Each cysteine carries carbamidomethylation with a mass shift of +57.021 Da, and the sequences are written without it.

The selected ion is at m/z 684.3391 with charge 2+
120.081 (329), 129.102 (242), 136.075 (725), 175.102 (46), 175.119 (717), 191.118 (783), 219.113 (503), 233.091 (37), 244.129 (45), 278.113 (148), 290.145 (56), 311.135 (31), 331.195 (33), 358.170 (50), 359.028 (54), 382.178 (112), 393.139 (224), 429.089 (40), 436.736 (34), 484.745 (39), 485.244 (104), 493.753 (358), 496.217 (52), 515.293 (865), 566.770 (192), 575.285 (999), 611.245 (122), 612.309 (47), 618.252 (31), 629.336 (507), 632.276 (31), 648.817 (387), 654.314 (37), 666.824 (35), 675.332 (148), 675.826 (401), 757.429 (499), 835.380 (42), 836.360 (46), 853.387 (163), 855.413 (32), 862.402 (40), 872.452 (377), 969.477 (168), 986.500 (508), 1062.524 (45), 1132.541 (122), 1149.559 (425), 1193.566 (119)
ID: AFYNDKNPKDR (99%)
Modified residues: none
Elemental formula: C60H90N18O19
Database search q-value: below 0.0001
Species: Nasonia vitripennis
Assigned peaks:
mz,ion
120.081,F immonium
136.075,Y immonium
175.119,y1
191.118,a2
219.113,b2
244.129,internal-DK
278.113,internal-YN
290.145,y2
358.170,internal-NDK
382.178,b3
393.139,internal-YND
436.736,y7++
484.745,y8-H2O++
485.244,y8-NH3++
493.753,y8++
496.217,b4
515.293,y4
566.770,y9-NH3++
575.285,y9++
611.245,b5
612.309,y5-NH3
629.336,y5
648.817,y10++
675.332,precursor-H2O++
675.826,precursor-NH3++
757.429,y6
835.380,b7-H2O
836.360,b7-NH3
853.387,b7
872.452,y7
969.477,y8-NH3
986.500,y8
1132.541,y9-NH3
1149.559,y9
1193.566,b10

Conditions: The origin of the sample is Nasonia vitripennis. Digest: trypsin. Spectra were acquired on Q Exactive HF.